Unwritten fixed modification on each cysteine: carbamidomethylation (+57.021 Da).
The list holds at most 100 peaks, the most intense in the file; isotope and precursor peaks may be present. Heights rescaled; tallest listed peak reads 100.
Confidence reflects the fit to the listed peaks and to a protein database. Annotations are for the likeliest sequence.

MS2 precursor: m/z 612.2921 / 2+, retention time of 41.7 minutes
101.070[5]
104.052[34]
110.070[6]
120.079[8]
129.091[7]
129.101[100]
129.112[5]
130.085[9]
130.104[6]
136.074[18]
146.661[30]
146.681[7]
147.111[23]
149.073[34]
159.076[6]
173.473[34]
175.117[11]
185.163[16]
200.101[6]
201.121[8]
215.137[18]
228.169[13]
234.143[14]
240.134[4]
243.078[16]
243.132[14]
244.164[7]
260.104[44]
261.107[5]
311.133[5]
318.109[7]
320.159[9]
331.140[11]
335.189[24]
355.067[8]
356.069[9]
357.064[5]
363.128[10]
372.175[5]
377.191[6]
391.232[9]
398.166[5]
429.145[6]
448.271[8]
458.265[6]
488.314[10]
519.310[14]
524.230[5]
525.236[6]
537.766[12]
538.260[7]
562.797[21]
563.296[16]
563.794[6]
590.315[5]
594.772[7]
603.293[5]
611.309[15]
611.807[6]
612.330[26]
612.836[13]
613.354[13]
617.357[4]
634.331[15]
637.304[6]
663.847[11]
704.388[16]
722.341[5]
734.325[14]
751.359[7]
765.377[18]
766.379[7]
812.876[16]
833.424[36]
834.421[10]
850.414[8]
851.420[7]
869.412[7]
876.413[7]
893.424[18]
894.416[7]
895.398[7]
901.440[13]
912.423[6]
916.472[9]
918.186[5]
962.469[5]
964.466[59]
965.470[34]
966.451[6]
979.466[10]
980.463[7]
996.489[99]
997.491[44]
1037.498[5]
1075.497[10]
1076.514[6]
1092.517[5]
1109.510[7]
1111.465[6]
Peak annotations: y1 (147.111); y2 (234.143); y3 (335.189); y4 (448.271); y5 (519.310); y6 (634.331); y7 (765.377); y8 (893.424); y9 (964.466); y10 (1092.517); b2 (260.104); b3 (331.140); y1-H2O (129.101); y1-NH3 (130.085); y8-NH3 (876.413); y10-NH3 (1075.497); y10-H2O^2 (537.766); y10-NH3^2 (538.260); b2-NH3 (243.078); internal MDA (318.109); Imm-Q (101.070); Imm-M (104.052); y1-H2O 13C (130.104); b2 13C (261.107); y7 13C (766.379); y9 13C (965.470)
Proposed peptides:
* MQAQMDAITSK: 99%
Calculated monoisotopic mass: 1222.5686 Da
Mass error: +0.9 ppm
Share of listed intensity explained: 37%
Bond coverage: 10 of 10
Observed mass: 1222.570 Da
Apparently also in the isolation window: VKYESELSIR (2+, m/z 612.34): y1 (175.117); b2 (228.169); b3 (391.232); y4 (488.314); y5 (617.357); y6 (704.388); y7 (833.424); y8 (996.489)

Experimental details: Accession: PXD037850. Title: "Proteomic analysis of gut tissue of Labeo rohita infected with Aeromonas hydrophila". Sample species: Labeo rohita. The sample: material: intestine tissue; treatment: vehicle (PBS injection); time: 48 hours post infection. Proteins were digested with trypsin. MS instrument: Orbitrap Fusion | fragmentation: HCD.